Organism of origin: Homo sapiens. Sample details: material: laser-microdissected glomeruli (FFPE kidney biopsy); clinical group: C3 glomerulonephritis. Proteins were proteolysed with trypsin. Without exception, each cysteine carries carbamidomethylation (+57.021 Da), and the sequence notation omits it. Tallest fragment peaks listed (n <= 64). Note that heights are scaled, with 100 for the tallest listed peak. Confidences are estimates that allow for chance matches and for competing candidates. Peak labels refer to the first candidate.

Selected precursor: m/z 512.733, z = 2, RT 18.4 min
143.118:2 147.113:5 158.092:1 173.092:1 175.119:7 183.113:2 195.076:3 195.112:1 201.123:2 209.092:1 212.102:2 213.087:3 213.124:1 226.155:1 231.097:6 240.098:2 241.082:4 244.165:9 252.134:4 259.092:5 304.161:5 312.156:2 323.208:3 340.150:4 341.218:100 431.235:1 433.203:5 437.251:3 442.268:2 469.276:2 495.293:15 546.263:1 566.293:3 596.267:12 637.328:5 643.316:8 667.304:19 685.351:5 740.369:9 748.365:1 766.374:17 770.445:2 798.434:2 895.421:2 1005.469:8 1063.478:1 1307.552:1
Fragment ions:
y1+ 175.12
y2+ 304.16
y3+ 433.20
y4+ 596.27
y5+ 667.30
y6+ 766.37
y7+ 895.42
b2+ 259.09
y1-NH3+ 158.09
y6-H2O+ 748.37
b2-H2O+ 241.08
b3-H2O+ 340.15
a2+ 231.10
Likeliest peptide: EEVAYEER - 99%
Calculated monoisotopic mass: 1023.4509 Da | Bond coverage: 7 of 7 | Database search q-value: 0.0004 | Species: Homo sapiens | Order not shown by the fragments: none